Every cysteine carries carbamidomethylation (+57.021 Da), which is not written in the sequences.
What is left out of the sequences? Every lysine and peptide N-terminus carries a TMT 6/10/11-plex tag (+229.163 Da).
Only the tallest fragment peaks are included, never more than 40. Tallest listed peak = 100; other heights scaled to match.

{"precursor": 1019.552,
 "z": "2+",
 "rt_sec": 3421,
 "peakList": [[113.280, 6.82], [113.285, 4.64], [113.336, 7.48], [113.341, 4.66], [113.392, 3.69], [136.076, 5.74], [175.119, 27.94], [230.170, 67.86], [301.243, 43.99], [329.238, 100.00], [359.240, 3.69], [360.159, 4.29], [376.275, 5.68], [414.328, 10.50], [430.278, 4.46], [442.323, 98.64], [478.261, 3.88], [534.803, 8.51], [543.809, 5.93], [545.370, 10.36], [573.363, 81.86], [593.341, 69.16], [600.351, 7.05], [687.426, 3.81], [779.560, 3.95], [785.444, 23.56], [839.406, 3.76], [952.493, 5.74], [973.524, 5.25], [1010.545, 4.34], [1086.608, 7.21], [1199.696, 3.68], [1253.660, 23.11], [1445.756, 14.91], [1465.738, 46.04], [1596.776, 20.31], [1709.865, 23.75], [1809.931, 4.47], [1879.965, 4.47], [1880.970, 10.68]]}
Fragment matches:
- imm(Y), 136.08
- y1, 175.12
- intact tag, 230.17
- a1, 301.24
- b1, 329.24
- y3, 359.24
- int LMD, 360.16
- a2, 414.33
- y4, 430.28
- b2, 442.32
- a3, 545.37
- b3, 573.36
- y5, 593.34
- b5, 785.44
- y7, 839.41
- y8, 952.49
- b7, 973.52
- p-H2O++, 1010.55
- b8, 1086.61
- b9, 1199.70
- y11, 1253.66
- b11, 1445.76
- y13, 1465.74
- y14, 1596.78
- y15, 1709.87
Candidates:
1. VIMPDSTILMDYALAR (confident, 99%)
PTMs: only the fixed ones; Chemical formula: C88[13C]4H153N20[15N]O26S2; Monoisotopic mass: 2037.0842 Da; Explained intensity: 89%; From protein: Adenylosuccinate lyase (DQK91_03255, A0A6P1ZMV8); Residues: 311-326; Species: Oceanidesulfovibrio marinus

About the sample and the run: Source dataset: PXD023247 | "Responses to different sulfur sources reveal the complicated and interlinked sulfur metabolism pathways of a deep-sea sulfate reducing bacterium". The sample material stems from Oceanidesulfovibrio marinus. The sample: run type: fraction series; strain: CS1; material: cells. Proteins were cut into peptides with trypsin. The instrument in this experiment was Q Exactive Plus; ions were fragmented by HCD.